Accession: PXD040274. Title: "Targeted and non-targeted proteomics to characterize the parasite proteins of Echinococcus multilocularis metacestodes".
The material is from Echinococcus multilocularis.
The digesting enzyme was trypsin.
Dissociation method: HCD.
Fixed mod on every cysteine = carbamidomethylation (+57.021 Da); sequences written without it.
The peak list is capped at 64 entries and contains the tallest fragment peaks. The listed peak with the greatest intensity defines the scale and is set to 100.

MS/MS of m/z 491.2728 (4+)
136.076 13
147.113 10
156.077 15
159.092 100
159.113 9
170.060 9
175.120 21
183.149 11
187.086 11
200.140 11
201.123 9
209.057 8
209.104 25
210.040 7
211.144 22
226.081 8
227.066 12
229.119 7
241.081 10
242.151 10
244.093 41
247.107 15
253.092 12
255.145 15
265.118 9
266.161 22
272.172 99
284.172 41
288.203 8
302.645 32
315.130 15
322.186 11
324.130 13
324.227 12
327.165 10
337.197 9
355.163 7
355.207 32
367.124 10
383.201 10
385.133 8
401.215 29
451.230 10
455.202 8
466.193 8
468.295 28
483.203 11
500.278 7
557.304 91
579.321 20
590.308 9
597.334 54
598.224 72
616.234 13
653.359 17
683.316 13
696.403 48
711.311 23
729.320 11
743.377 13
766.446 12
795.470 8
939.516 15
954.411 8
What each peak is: 147.113: y1; 284.172: y2; 355.207: y3; 468.295: y4; 597.334: y5; 696.403: y6; 795.470: y7; 939.516: y9; 244.093: b2; 315.130: b3; 653.359: b6; 766.446: b7; 266.161: y2-H2O; 337.197: y3-H2O; 579.321: y5-H2O; 590.308: y11-NH3++; 226.081: b2-H2O; 227.066: b2-NH3; 322.186: internal IAH; 324.227: internal PLL; 451.230: internal EIAH
Ranked matches:
1. DQAKPLLQEGSVVEIAHK, 0.99
Calculated mass: 1961.0582 Da
Mass error: +2.0 ppm
Protein: Aldo keto reductase family 1 member B4 (EmuJ_000156300, A0A087VZT1)
Organism: Echinococcus multilocularis
Order not shown by the fragments: D1-Q2, K4-L6, Q8-E9, G10-S11
Probably co-isolated: EYAHDIWGVEPR (3+), giving 175.120: y1; 272.172: y2; 401.215: y3; 500.278: y4; 557.304: y5; 616.234: b5; 729.320: b6; 743.377: y6